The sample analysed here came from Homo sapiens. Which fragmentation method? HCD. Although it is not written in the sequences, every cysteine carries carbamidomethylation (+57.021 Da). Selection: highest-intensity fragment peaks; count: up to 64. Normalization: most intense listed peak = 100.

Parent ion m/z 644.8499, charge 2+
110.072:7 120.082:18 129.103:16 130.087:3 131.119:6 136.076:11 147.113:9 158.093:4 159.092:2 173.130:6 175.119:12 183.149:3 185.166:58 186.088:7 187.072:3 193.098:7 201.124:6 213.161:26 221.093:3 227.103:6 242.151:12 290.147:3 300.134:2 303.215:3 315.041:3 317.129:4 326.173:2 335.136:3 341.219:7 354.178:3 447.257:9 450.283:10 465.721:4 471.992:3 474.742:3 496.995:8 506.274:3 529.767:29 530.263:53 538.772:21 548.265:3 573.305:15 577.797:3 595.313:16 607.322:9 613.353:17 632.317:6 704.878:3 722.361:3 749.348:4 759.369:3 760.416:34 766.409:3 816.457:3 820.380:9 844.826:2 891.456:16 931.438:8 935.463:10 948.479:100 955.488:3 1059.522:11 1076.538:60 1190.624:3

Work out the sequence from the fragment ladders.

The precursor ion (m/z 644.8499, charge 2+) has a neutral mass of 1287.685 Da.

y-ion series, C-terminus onward, starting at 19.018 (water plus a proton):
y1 147.113: +128.095 = K
y2 303.215: +156.102 = R
y3 450.283: +147.068 = F
y4 613.353: +163.070 = Y
y5 760.416: +147.063 = F
y6 891.456: +131.040 = M
y7 948.479: +57.023 = G
y8 1076.538: +128.059 = Q
Going from the last y ion to the whole peptide (MH+): 212.15 = a gap that fits L/I + V (order open)

Start at 1.007 (a proton) and follow the b series from the N-terminus:
b2 213.161: +212.154 = a gap that fits L/I + V (order open)
b3 341.219: +128.058 = Q

What the steps support is {212.154}QGMFYFRK; they leave the rest open.

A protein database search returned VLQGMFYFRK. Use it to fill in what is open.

212.154: VL, 212.152 by calculation
Whole peptide: calculated 1287.680 Da, measured 1287.685.

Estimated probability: 99%
Fragment annotation:
- y1, 147.113
- y2, 303.215
- y3, 450.283
- y4, 613.353
- y5, 760.416
- y6, 891.456
- y7, 948.479
- y7++, 474.742
- y8, 1076.538
- y8++, 538.772
- y9++, 595.313
- b2, 213.161
- b3, 341.219
- y1-H2O, 129.103
- y1-NH3, 130.087
- y8-NH3++, 530.263
- a2, 185.166
- QG-CO internal, 158.093
- QG internal, 186.088
- LQ internal, 242.151
- QGM internal, 317.129
- imm F, 120.082
- imm Y, 136.076